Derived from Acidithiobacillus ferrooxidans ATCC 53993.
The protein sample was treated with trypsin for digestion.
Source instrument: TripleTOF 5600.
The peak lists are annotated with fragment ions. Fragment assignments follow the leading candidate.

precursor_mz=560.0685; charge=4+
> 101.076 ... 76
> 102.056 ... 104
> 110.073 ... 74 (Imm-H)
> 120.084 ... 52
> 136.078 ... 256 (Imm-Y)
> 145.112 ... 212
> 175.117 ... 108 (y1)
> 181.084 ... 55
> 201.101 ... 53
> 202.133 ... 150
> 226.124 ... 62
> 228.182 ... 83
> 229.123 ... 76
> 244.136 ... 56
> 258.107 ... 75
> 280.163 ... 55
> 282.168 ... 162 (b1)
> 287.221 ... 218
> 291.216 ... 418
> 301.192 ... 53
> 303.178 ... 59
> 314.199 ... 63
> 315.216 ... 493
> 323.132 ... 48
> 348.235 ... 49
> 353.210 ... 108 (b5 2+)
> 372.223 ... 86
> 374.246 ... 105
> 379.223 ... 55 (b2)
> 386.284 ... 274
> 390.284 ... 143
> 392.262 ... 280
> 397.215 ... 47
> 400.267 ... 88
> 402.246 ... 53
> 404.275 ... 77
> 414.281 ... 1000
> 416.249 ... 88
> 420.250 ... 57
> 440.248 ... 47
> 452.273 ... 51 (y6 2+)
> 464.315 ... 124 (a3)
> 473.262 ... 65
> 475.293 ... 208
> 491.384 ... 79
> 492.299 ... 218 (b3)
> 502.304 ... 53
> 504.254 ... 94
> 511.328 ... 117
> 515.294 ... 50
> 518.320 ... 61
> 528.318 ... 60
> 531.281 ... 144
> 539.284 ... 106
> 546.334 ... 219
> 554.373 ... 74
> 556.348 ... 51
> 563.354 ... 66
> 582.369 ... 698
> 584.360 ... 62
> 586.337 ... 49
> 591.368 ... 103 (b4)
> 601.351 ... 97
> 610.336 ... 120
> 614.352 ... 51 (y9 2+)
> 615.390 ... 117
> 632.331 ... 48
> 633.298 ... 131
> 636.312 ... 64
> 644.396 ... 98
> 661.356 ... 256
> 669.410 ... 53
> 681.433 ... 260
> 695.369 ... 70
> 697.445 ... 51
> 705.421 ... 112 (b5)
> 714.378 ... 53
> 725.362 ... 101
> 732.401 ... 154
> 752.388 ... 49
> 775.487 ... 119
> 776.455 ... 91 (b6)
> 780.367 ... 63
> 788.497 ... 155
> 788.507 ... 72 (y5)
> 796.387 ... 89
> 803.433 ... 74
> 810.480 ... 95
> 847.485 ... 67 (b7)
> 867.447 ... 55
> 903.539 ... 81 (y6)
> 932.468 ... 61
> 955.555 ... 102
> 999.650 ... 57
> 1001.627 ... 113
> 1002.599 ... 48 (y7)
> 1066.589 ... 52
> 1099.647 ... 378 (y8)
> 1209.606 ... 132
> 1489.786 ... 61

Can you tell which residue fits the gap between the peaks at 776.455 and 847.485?
A gap of 71.030 fits alanine (A), residue mass 71.037.

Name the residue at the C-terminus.
Arginine, R.

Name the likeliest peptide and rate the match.
(+144.10)-HPLVNAAYQPVDK(+144.10)IVER (confidence 99%)

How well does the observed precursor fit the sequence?
Since the calculated m/z is 560.0716, the error works out to -5.5 ppm.